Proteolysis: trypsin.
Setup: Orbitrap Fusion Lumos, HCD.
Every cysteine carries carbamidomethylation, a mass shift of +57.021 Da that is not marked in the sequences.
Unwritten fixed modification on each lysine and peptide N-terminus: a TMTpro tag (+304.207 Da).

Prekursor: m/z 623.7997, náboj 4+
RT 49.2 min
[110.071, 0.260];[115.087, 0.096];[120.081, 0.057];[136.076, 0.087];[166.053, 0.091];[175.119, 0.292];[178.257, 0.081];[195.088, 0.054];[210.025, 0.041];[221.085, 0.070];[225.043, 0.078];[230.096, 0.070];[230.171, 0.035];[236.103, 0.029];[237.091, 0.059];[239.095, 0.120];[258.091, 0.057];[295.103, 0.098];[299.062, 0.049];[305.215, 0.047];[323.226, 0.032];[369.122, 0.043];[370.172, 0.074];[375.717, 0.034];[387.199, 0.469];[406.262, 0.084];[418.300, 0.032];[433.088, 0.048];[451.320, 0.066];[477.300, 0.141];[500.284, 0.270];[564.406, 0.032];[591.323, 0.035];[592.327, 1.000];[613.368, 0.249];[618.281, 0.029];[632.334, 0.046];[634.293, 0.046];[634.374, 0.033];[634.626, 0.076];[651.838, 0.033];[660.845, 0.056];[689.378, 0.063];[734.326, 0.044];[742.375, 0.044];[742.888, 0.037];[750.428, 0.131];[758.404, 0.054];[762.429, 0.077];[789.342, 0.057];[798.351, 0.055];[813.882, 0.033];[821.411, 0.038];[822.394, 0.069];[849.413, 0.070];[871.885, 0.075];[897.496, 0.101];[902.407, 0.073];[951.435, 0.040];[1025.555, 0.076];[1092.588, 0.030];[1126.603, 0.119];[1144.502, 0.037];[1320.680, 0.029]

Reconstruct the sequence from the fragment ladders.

The 4+ precursor ion, m/z 623.7997, has neutral mass 2491.170 Da.

Here is the y series, read from the C-terminus and starting from water plus a proton (19.018):
y1 175.119: +156.101 = R
y3 387.199: +212.080 = a mass that would fit D + P
y4 500.284: +113.085 = L/I
y5 613.368: +113.084 = L/I
y6 750.428: +137.060 = H
y7 897.496: +147.068 = F
y8 1025.555: +128.059 = Q
y9 1126.603: +101.048 = T
y11 1320.680: +194.077 = a mass that would fit G + H
Delta mass, final y ion to intact peptide (MH+): 1171.50 = residues left unassigned

With a proton (1.007) as the starting point, the b ladder from the N-terminus reads:
b1 406.262: +405.255 = T with the terminal +304.21
b2 477.300: +71.038 = A
b3 592.327: +115.027 = D
b4 689.378: +97.051 = P
b5 849.413: +160.035 = C(+57.02)

From b 849.413, y 1320.680 and the neutral mass: 323.09 = a mass that would fit C(+57.02) + Y

Combined: TADPC[gap 323.09][gap 194.077]TQFHLL[gap 212.080]R. These steps give only the mass of each gap. Read L as L or I.

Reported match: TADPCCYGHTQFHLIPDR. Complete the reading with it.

- C(cam)Y: calculated 323.094, observed 323.09
- GH: calculated 194.080, observed 194.077
- PD: calculated 212.080, observed 212.080
Total: 2491.170 Da calculated, 2491.170 Da from the precursor.

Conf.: 99%
Marked peaks:
175.12 y1
387.20 y3
500.28 y4
613.37 y5
750.43 y6
375.72 y6++
897.50 y7
1025.56 y8
1126.60 y9
632.33 y10++
1320.68 y11
660.85 y11++
742.38 y12++
822.39 y13++
902.41 y14++
634.29 y15+++
406.26 b1
477.30 b2
592.33 b3
689.38 b4
849.41 b5
734.33 b10++
798.35 b11++
871.89 b12++
370.17 y3-NH3
651.84 y11-H2O++
813.88 y13-NH3++
789.34 b11-H2O++
821.41 a5
195.09 internal GH
230.10 internal PC-CO
258.09 internal PC
110.07 imm. H
120.08 imm. F
136.08 imm. Y
305.22 tag ion
634.63 y15+++ M+1